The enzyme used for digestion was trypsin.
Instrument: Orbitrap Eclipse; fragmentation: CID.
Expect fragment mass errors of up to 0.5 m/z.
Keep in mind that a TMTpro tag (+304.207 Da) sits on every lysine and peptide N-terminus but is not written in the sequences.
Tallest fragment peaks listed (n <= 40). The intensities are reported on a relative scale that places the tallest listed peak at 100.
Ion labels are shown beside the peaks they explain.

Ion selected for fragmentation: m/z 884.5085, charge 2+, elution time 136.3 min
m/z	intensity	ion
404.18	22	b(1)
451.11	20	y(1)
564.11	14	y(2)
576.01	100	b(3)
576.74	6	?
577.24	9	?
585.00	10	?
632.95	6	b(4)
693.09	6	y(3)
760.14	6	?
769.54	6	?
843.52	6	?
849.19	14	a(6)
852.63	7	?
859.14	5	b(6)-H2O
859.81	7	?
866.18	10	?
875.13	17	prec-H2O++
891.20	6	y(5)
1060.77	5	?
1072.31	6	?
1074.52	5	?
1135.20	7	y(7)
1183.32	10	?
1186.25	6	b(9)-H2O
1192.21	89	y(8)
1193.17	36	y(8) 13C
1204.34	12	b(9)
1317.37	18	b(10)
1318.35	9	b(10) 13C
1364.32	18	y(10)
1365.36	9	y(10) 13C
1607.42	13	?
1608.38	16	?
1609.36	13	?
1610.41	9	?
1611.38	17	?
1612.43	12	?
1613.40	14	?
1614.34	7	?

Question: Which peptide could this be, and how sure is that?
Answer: VGDGPFPTELK [0.99]

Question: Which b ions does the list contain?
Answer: b1, b3, b4, b9 and b10.

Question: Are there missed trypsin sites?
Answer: Count: 0.

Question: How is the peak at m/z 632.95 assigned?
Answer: For m/z 632.95, the assignment is b(4): the first 4 residues (VGDG), charge 1+.